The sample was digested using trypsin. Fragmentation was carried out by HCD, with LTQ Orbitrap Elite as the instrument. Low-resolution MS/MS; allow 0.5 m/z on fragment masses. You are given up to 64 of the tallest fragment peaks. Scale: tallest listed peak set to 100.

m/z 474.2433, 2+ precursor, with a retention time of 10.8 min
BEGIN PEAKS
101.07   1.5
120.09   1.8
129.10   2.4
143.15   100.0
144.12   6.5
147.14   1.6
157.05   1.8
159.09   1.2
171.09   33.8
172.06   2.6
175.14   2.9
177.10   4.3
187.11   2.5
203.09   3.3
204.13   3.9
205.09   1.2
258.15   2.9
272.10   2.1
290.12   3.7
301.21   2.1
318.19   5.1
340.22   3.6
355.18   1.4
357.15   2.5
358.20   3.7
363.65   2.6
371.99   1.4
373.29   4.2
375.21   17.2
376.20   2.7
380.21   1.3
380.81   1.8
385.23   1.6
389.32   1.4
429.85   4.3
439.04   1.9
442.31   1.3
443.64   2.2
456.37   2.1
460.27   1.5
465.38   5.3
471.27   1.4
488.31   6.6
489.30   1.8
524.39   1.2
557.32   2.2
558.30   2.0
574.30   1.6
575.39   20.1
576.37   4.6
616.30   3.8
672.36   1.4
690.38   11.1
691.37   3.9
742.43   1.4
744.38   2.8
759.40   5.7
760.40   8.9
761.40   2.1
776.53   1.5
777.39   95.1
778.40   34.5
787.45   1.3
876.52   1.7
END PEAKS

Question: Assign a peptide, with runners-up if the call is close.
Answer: AVSDSLGNGK - almost certain

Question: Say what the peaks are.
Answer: 129.10 [y1-H2O]; 143.15 [a2]; 147.14 [y1]; 171.09 [b2]; 187.11 [y2-NH3]; 204.13 [y2]; 258.15 [b3]; 301.21 [y3-NH3]; 318.19 [y3]; 357.15 [y4-H2O]; 358.20 [y4-NH3]; 373.29 [b4]; 375.21 [y4]; 376.20 [y4 isotope]; 465.38 [precursor-H2O++]; 488.31 [y5]; 489.30 [y5 isotope]; 557.32 [y6-H2O]; 575.39 [y6]; 576.37 [y6 isotope]; 690.38 [y7]; 691.37 [y7 isotope]; 744.38 [b8]; 759.40 [y8-H2O]; 760.40 [y8-NH3]; 761.40 [y8-NH3 isotope]; 777.39 [y8]; 778.40 [y8 isotope]

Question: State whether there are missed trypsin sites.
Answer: It has none.